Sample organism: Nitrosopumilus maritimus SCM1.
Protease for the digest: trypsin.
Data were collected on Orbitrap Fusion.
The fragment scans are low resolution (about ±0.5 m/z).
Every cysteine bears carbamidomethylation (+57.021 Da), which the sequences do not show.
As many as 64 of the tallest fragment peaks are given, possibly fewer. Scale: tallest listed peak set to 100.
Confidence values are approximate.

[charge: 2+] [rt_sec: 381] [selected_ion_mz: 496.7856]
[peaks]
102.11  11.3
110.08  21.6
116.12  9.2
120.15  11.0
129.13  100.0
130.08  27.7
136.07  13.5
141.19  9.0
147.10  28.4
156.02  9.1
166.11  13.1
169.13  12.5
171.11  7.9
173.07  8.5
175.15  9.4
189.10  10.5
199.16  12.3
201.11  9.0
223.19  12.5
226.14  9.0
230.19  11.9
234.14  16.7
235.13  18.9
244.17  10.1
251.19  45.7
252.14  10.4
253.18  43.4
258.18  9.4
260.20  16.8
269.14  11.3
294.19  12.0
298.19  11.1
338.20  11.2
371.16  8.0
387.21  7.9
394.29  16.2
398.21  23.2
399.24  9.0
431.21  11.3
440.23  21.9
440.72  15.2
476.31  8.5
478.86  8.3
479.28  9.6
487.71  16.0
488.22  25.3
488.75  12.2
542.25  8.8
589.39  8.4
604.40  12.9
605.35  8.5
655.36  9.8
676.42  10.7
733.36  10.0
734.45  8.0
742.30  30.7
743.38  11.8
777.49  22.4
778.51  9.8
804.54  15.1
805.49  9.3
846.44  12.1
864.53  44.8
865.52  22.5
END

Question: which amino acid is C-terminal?
Lysine, symbol K.

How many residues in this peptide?
It has 9 residues.

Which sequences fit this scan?
KSTSLSEIK
Reliability: 99%
Other possibilities: none close

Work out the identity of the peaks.
129.13 -> y1-H2O, 147.10 -> y1, 199.16 -> b2-NH3, 260.20 -> y2, 371.16 -> y3-H2O, 387.21 -> b4-NH3, 476.31 -> y4, 589.39 -> y5, 604.40 -> b6, 676.42 -> y6, 733.36 -> b7, 777.49 -> y7, 778.51 -> y7+i, 846.44 -> b8, 864.53 -> y8, 865.52 -> y8+i

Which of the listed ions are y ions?
y1, y2, y4, y5, y6, y7 and y8.

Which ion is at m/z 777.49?
You are looking at y7 at m/z 777.49, which corresponds to the last 7 residues (TSLSEIK), charge 1+.

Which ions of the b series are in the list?
b6, b7 and b8.

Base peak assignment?
Peak at m/z 129.13, assigned y1-H2O: the last residue (K), charge 1+ after loss of water.